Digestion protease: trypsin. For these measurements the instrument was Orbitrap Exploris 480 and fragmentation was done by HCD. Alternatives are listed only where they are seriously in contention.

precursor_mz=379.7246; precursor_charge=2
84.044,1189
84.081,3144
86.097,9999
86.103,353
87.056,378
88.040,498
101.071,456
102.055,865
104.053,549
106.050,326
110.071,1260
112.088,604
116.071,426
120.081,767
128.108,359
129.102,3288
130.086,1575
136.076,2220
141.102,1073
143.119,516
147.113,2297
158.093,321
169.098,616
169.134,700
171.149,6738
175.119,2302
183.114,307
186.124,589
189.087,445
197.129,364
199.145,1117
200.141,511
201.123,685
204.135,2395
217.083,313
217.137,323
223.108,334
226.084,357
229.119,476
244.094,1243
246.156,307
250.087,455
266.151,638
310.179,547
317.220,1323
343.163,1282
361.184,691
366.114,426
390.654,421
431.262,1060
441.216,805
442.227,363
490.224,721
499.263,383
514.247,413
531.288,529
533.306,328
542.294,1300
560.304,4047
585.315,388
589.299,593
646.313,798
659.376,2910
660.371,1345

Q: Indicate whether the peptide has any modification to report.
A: Modifications to report: none.

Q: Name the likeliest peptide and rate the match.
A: VVENLGK
P(correct): 99%
Also possible: none close

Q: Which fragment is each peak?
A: E-18 immonium at 84.044, K-17 immonium at 84.081, L/I immonium at 86.097, N immonium at 87.056, E immonium at 102.055, y1-18 at 129.102, y1-17 at 130.086, y1 at 147.113, a2 at 171.149, y2-18 at 186.124, b2 at 199.145, internal VE-28 at 201.123, y2 at 204.135, internal EN-18 at 226.084, internal VE at 229.119, internal EN at 244.094, b3-18 at 310.179, y3 at 317.220, internal VEN at 343.163, y4 at 431.262, b4 at 442.227, y5-18 at 542.294, y5 at 560.304, y6 at 659.376

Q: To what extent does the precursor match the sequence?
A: Error +1.6 ppm vs. calculated m/z 379.7240.

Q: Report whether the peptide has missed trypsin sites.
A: The peptide contains none.

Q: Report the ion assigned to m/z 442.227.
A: m/z 442.227 is labelled b4, which refers to the first 4 residues (VVEN), charge 1+.